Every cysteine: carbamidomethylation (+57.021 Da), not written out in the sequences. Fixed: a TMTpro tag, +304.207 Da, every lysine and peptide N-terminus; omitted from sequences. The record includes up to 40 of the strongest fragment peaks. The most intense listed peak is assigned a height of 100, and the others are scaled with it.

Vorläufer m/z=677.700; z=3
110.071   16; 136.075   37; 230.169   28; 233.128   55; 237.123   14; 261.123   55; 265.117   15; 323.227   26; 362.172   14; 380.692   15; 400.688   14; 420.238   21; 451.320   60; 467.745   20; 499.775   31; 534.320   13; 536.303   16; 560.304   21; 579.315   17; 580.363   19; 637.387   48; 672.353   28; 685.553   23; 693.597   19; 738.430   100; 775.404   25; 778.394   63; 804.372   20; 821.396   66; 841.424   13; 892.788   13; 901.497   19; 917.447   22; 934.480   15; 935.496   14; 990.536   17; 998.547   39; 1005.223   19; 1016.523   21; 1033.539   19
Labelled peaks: y1 +K = 451.320, y2 +E = 580.363, y3 +G = 637.387, y4 +T = 738.430, y5 +Y = 901.497, y6 +P = 998.547, y6(2+) = 499.775, b1 +D = 420.238, b4 +R[Deamidated]ED = 821.396, b5 +L = 934.480, b5(2+) = 467.745, b6 +V = 1033.539, b2-NH3 = 560.304, b4-NH3 = 804.372, b5-NH3 = 917.447, b6-NH3 = 1016.523, int PY-CO = 233.128, int YT-CO = 237.123, int PY = 261.123, int YT = 265.117, int PYT = 362.172, imm(Y) = 136.075
Best match: DR[Deamidated]EDLVPYTGEK
Chance of being right: 0.65
Lower-ranked matches: none close

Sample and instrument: The sample is from Homo sapiens. Proteins were proteolysed with trypsin. Fragmentation: HCD; instrument: Orbitrap Astral.